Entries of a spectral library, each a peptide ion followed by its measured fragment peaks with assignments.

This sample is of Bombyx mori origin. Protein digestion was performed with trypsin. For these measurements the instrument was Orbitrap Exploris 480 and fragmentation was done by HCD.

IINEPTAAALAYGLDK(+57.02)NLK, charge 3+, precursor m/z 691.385
156.0770 93
157.1344 60
158.0922 57
159.0919 214
169.0970 61
169.1340 70
171.1131 97
173.0926 62
173.1284 205
175.0871 66
175.1192 237
181.0605 72
181.0973 118
183.1126 66
183.1487 68
185.1288 49
185.1646 77
186.1239 83
197.1284 49
199.0711 62
199.1076 91
199.1807 999 a2
200.1395 78
201.1229 83
207.1133 209
215.1385 94
216.0982 164
223.1080 56
226.0818 140
226.1174 52
227.1759 330 b2
228.1338 126
235.1077 142
242.1486 53
244.0935 240
252.1348 161 int(PTA-18)
260.1964 53 y2
270.1460 143 int(PTA)
272.1029 102
282.1828 49
283.1447 54
290.0797 83
292.1285 54 int(AYG)
299.1375 70
301.1293 102
312.1550 53
341.1773 142
341.2203 115 b3
357.1762 49 int(INE)
364.1500 103
374.2402 60 y3
406.1876 51
412.2200 166 int(PTAAA)
432.2249 82
452.2160 65
475.2409 176
504.2784 54 y8^2
525.3050 131 int(PTAAAL)
559.3564 205 y4
591.2642 71
596.3364 98 y10^2
634.3162 58
638.2855 49
655.2979 50
660.3795 70
673.3694 137
674.3740 235 y5
680.3585 63
682.3516 53
698.3685 54
738.3342 67
748.3742 56
751.3648 54
768.3869 62
787.4613 88 y6
801.9489 157 y15^2
809.3618 91
817.4059 60
819.4104 50
827.4301 79
844.4908 405 y7
846.4470 55
847.4360 53
861.4353 65
865.4389 74
866.4392 86
881.4584 67
908.4271 51
932.4847 77
972.4971 57
979.5273 75
1007.5547 474 y8
1078.5914 472 y9
1080.5764 82
1191.6793 238 y10
1227.6240 73
1262.7081 216 y11
1333.7500 142 y12
1404.7833 68 y13
1602.8853 61 y15
Assignment confidence: 90%